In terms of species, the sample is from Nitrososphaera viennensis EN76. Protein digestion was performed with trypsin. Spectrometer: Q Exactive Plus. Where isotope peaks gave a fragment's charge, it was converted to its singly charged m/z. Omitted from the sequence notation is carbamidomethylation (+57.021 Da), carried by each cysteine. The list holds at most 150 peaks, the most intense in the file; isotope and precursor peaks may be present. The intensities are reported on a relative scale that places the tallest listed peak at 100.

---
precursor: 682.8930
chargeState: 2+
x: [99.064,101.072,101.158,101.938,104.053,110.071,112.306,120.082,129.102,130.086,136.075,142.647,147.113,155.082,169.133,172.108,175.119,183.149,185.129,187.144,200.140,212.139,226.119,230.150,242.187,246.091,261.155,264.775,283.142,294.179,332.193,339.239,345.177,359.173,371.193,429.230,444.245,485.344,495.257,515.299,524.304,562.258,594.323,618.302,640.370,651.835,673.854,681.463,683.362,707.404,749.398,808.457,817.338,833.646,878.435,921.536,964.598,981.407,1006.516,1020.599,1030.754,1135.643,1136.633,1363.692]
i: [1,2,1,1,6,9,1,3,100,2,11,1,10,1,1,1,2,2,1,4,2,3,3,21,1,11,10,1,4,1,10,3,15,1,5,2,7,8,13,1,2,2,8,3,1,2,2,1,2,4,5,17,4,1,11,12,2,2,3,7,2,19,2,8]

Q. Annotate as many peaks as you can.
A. {"147.113": "y1", "261.155": "y2", "332.193": "y3", "495.257": "y4", "594.323": "y5", "707.404": "y6", "808.457": "y7", "921.536": "y8", "1020.599": "y9", "1135.643": "y10", "230.150": "b2", "345.177": "b3", "444.245": "b4", "129.102": "y1-H2O", "130.086": "y1-NH3", "212.139": "b2-H2O", "640.370": "b6-H2O", "429.230": "internal-DVLT", "136.075": "Imm-Y"}

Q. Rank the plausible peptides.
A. {"TKDVLTLVYANK": "99%"}

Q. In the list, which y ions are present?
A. y1, y2, y3, y4, y5, y6, y7, y8, y9 and y10.

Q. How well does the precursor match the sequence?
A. The deviation from the calculated m/z of 682.8928 is +0.2 ppm.

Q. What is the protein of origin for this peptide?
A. phosphoribosyl-AMP cyclohydrolase (hisI, A0A060HLE3), residues 27 to 38.